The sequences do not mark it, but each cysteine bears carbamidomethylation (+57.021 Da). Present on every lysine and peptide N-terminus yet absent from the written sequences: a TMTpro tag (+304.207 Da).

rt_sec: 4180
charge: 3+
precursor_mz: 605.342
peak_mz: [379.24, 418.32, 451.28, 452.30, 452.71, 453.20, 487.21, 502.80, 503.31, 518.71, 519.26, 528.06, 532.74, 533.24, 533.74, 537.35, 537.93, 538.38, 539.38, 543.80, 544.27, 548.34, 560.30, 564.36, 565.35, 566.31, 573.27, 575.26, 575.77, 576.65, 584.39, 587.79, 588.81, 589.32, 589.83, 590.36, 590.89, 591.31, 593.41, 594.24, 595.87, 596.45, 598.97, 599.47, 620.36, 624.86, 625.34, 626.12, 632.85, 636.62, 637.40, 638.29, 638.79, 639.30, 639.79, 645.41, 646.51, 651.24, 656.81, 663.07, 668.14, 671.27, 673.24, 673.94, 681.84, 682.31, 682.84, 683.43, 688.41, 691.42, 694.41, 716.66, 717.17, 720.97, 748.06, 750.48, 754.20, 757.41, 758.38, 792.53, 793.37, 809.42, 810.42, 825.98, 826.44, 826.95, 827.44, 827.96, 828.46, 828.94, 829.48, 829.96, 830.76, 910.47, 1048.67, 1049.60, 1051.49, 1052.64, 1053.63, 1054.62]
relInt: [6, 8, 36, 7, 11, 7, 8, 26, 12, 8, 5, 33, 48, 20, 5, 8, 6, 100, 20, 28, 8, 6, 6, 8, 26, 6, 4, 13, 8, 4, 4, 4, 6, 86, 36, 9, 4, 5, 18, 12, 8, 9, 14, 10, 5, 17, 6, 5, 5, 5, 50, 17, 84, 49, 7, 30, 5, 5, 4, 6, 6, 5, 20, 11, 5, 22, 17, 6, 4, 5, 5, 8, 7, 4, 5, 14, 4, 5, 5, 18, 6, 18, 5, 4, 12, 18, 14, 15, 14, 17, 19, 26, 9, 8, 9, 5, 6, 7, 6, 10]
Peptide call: SIHDFCLVSK (0.99)
Mods: only the fixed ones; Share of listed intensity explained: 37%; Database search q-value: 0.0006; Source protein: Kunitz-type protease inhibitor 2 (SPINT2, H9EX54); Organism: Macaca mulatta; Measured neutral mass: 1813.004 Da
Peak identities:
y1 451.28
y1 isotope 452.30
b5^2 452.71
b2-H2O 487.21
b6^2 532.74
y2 538.38
y2 isotope 539.38
b7^2 589.32
parent-H2O^3 599.47
y3 637.40
y3 isotope 638.29
b8^2 638.79
b9^2 682.31
y4 750.48
b4 757.41
y5 910.47

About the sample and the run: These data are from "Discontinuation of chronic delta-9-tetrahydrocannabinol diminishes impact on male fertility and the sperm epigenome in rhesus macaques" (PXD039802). The sample was sourced from Macaca mulatta. Sample conditions: run type: fraction series; material: seminal fluid; mixed conditions: pre-THC, moderate THC, heavy THC and post-discontinuation samples plus pooled reference. Peptides were generated by digestion with trypsin. What were the spectra measured on? Orbitrap Fusion. Fragment m/z values are accurate only to about 0.5.